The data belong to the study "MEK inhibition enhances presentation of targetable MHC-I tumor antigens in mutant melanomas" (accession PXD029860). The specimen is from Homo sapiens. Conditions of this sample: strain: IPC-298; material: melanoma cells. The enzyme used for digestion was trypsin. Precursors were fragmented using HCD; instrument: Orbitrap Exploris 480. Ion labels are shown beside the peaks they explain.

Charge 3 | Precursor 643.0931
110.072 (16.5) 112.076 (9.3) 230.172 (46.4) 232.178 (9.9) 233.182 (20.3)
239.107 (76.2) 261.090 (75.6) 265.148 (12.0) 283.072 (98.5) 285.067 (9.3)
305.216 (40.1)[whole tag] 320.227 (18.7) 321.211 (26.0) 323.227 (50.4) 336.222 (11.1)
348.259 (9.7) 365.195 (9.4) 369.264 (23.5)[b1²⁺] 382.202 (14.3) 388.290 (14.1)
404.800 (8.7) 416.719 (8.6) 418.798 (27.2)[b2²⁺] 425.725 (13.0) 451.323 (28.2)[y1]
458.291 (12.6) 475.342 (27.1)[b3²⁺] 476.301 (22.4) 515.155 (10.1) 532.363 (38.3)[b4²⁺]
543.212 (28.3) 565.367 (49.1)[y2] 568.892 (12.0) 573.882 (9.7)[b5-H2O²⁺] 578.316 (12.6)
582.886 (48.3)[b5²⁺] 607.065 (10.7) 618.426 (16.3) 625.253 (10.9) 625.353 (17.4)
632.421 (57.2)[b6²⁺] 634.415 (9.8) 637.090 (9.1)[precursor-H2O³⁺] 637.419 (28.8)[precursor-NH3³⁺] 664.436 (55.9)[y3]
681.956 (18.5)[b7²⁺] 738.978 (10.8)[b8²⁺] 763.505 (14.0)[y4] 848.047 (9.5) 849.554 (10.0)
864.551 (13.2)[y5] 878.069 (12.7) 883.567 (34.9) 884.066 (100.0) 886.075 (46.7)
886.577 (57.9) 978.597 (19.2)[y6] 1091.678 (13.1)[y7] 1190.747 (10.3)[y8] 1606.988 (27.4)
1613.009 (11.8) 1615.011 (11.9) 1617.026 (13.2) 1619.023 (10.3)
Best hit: (tmtpro)-K(tmtpro)VLNTVVNK(tmtpro)
Certainty: very strong
Modified residues: a TMTpro tag on the N-terminus, a TMTpro tag on K1 and a TMTpro tag on K9 | Elemental formula: C69[13C]21H158N16[15N]6O22 | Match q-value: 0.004 | Protein: Calpain-3 (CAPN3, P20807) | Precursor neutral mass: 1926.257 Da | Order not shown by the fragments: none